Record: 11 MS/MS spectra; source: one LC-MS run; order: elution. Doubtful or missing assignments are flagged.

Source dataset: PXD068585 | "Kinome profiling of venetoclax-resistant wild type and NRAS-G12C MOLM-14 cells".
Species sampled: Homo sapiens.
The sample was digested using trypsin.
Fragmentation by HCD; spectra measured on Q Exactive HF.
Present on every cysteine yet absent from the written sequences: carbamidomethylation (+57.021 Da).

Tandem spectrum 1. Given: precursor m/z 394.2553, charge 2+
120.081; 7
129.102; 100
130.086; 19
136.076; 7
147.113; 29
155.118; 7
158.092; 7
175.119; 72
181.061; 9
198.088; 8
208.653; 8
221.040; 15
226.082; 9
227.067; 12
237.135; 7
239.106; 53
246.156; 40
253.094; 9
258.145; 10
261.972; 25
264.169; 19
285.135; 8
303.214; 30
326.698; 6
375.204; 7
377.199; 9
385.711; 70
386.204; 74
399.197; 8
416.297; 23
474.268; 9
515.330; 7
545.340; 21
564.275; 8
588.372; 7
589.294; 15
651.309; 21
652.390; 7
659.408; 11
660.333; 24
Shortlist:
1. KATIVQK [highly likely]
Matched intensity: 21%
Measured neutral mass: 786.496 Da
Order taken from the database: T3-Q6
Peaks accounted for:
129.102  y1-H2O
130.086  y1-NH3
147.113  y1
258.145  y2-NH3
588.372  y5
659.408  y6

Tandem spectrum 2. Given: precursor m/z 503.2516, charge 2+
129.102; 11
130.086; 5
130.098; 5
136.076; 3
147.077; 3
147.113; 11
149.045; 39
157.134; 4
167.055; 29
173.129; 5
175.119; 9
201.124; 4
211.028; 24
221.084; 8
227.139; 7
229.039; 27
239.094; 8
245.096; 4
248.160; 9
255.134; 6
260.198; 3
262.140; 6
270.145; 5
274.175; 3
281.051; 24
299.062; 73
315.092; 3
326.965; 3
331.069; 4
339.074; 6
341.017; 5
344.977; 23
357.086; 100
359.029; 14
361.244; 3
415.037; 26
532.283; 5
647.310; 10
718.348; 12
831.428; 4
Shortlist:
1. SSLADTQQR [highly likely]
Matched intensity: 9%
Measured neutral mass: 1004.489 Da
Order taken from the database: T6-Q8
Peaks accounted for:
147.077  a2
175.119  y1
270.145  b3-H2O
532.283  y4
647.310  y5
718.348  y6
831.428  y7

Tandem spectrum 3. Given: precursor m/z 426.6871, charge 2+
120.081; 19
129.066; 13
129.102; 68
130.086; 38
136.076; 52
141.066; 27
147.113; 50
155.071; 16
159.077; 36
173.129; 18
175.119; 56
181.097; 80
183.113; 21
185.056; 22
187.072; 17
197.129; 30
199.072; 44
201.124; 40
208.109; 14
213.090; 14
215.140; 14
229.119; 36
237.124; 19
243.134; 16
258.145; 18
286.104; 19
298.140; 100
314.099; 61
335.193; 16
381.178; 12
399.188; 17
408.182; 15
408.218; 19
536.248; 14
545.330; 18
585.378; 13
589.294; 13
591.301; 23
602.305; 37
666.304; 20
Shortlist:
1. GESAM[+15.9949]WR [highly likely]
Matched intensity: 14%
Measured neutral mass: 851.360 Da
Order taken from the database: G1-E2, S3-W6
Peaks accounted for:
159.077  a2
175.119  y1
187.072  b2
602.305  y5-CH4SO
666.304  y5

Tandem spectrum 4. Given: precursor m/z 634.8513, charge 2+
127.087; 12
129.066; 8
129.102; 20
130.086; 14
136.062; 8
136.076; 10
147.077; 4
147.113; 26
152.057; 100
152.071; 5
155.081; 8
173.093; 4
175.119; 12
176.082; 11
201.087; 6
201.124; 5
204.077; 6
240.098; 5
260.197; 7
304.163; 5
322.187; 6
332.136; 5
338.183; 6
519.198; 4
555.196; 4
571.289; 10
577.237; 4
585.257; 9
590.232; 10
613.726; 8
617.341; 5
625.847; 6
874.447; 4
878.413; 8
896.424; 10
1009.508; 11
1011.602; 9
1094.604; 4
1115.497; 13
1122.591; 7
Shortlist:
1. EQAQRPGELLK [highly likely]
Matched intensity: 31%
Measured neutral mass: 1267.688 Da
Order taken from the database: E1-Q2, A3-E8
Peaks accounted for:
129.102  y1-H2O
130.086  y1-NH3
147.113  y1
240.098  b2-H2O
260.197  y2
625.847  precursor-H2O²⁺
878.413  b8-H2O
896.424  b8
1009.508  b9
1011.602  y9
1094.604  a10
1122.591  b10

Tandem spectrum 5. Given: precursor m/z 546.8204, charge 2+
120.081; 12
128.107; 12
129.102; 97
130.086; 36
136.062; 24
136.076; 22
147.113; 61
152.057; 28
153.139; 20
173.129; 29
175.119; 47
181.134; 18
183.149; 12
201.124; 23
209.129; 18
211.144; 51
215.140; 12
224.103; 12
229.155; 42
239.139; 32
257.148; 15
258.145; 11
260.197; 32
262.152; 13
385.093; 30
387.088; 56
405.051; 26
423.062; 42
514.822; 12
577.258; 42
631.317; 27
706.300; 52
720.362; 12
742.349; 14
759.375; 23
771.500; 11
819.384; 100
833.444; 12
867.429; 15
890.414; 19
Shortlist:
1. KETM[+15.9949]TLILK [highly likely]
Matched intensity: 24%
Measured neutral mass: 1091.626 Da
Order taken from the database: K1-E2, T3-L6
Peaks accounted for:
129.102  y1-H2O
130.086  y1-NH3
147.113  y1
258.145  b2
260.197  y2
514.822  precursor-CH4SO²⁺
720.362  b6
771.500  y7-CH4SO
833.444  b7

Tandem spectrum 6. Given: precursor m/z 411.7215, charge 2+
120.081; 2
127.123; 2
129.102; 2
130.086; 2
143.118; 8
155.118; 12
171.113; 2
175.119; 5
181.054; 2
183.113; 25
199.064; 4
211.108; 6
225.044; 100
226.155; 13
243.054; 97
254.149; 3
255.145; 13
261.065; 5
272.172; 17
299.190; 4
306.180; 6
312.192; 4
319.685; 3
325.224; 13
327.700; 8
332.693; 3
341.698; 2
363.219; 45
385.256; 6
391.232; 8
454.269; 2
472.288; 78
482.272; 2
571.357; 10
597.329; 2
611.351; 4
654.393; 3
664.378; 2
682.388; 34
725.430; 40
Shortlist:
1. GLDNLYK [about even]
Measured neutral mass: 821.428 Da
Peaks accounted for:
129.102  y1-H2O
130.086  y1-NH3
143.118  a2
171.113  b2

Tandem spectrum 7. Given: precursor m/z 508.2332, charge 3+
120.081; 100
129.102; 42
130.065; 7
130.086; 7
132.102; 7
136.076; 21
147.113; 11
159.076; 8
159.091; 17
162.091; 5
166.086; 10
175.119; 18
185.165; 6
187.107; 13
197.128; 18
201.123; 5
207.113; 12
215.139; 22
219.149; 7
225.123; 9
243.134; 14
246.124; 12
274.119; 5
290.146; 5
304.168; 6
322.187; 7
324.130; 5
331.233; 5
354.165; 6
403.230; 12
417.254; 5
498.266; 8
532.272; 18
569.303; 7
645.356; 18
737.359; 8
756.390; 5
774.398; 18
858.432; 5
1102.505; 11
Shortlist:
1. FSWDEYEQYKK [highly likely]
Matched intensity: 43%
Measured neutral mass: 1521.678 Da
Order taken from the database: F1-W3, D4-E5, Y6-K10
Peaks accounted for:
120.081  F immonium
129.102  y1-H2O
130.086  y1-NH3
136.076  Y immonium
147.113  y1
159.091  W immonium
207.113  a2
858.432  y6
1102.505  y8

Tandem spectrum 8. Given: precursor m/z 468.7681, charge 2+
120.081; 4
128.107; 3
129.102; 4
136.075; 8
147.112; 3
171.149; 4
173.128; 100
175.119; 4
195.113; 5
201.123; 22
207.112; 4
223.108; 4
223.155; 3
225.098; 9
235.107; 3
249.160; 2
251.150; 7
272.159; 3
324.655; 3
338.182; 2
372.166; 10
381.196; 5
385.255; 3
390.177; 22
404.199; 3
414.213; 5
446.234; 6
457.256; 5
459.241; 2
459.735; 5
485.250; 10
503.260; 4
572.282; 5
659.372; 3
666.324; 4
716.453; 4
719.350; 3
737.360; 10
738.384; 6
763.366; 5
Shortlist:
1. VVTLWYR [highly likely]
Matched intensity: 8%
Measured neutral mass: 935.522 Da
Order taken from the database: T3-W5
Peaks accounted for:
136.075  Y immonium
171.149  a2
175.119  y1
338.182  y2
738.384  y5

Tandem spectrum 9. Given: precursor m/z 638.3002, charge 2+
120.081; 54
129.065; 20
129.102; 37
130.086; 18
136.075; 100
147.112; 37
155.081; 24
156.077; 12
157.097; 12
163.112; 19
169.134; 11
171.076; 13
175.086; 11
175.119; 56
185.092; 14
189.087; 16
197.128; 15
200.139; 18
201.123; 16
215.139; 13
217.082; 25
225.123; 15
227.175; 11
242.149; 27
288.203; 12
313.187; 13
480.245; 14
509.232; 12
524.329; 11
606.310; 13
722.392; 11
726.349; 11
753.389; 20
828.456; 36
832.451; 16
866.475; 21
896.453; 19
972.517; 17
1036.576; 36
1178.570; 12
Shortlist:
1. TDYGLM[+15.9949]VFADK [almost certain]
Matched intensity: 40%
Measured neutral mass: 1274.586 Da
Order taken from the database: T1-D2, G4-L5, M6-V7, F8-D10
Peaks accounted for:
120.081  F immonium
129.102  y1-H2O
130.086  y1-NH3
136.075  Y immonium
147.112  y1
189.087  a2
217.082  b2
480.245  y4
726.349  y6
832.451  y8-CH4SO
896.453  y8

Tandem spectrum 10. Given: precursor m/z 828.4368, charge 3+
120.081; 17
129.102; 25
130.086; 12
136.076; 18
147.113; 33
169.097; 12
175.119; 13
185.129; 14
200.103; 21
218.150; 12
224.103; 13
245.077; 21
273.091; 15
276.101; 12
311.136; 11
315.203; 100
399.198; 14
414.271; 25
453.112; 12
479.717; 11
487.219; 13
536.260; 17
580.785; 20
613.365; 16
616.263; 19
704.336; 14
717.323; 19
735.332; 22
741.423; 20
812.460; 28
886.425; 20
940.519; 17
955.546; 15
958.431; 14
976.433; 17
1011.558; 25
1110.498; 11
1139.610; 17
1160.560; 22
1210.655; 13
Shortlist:
1. M[+15.9949]QGSITTPGSIALAQAQAQAQVPAK [almost certain]
Matched intensity: 66%
Measured neutral mass: 2482.289 Da
Order taken from the database: M1-Q2, G3-T7, P8-S10, I11-A12, A20-Q21
Peaks accounted for:
129.102  y1-H2O
130.086  y1-NH3
147.113  y1
169.097  int. PA
185.129  int. IA
200.103  int. AQ
218.150  y2
276.101  b2
315.203  y3
399.198  int. AQAQ
414.271  y4
613.365  y6
717.323  b7-H2O
735.332  b7
741.423  y7
812.460  y8
940.519  y9
958.431  b10-H2O
976.433  b10
1011.558  y10
1139.610  y11
1160.560  b12
1210.655  y12

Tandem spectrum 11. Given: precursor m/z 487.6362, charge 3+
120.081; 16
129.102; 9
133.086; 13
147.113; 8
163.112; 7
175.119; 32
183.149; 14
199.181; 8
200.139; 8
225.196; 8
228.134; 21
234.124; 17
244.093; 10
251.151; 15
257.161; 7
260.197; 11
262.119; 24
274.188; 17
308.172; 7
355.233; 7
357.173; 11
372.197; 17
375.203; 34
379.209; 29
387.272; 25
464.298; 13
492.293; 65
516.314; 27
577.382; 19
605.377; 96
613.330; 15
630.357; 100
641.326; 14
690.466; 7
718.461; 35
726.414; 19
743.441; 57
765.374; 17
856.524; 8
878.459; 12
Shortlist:
1. IHGALLILNELVR [almost certain]
Matched intensity: 73%
Measured neutral mass: 1459.887 Da
Order taken from the database: I1-H2
Peaks accounted for:
175.119  y1
200.139  int. LN-CO
228.134  int. LN
244.093  int. NE
251.151  b2
257.161  y2-NH3
274.188  y2
308.172  b3
355.233  int. GALL
379.209  b4
387.272  y3
464.298  a5
492.293  b5
516.314  y4
577.382  a6
605.377  b6
613.330  y5-NH3
630.357  y5
690.466  a7
718.461  b7
726.414  y6-NH3
743.441  y6
856.524  y7